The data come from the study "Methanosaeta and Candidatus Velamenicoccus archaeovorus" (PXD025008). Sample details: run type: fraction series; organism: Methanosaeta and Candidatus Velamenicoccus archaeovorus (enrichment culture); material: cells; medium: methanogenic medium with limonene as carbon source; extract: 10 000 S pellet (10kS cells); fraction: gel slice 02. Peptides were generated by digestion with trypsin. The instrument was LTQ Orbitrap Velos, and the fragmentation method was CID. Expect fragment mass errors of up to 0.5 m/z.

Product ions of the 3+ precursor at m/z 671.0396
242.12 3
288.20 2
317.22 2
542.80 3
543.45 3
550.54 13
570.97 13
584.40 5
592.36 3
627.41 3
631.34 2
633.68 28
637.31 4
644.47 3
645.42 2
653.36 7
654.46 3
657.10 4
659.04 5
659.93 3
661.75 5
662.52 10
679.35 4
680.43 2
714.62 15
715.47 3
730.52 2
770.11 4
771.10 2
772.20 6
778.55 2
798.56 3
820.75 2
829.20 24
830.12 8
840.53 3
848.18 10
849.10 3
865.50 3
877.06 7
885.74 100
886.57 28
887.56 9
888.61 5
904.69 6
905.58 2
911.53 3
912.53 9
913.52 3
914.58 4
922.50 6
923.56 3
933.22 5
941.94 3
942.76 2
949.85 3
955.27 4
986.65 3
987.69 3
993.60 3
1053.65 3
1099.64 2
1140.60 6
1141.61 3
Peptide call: IKLNDNVDIVGMRPEIGK (confidence 99%)
Molecular formula: C87H151N25O27S; Calculated monoisotopic mass: 2010.0932 Da; Explained intensity: 52%; Bond coverage: 10 of 17; Precursor neutral mass: 2010.097 Da; Order not fixed by the main ion series: N4-D5, N6-D8, V10-R13, P14-E15
Identified fragments: 317.22 -> y3, 543.45 -> y5, 986.65 -> y9, 1099.64 -> y10, 550.54 -> y10 2+, 714.62 -> y13 2+, 829.20 -> y15 2+, 885.74 -> y16 2+, 633.68 -> y17 3+, 242.12 -> b2, 584.40 -> b5, 912.53 -> b8, 848.18 -> b15 2+, 904.69 -> b16 2+, 933.22 -> b17 2+, 913.52 -> b8 13C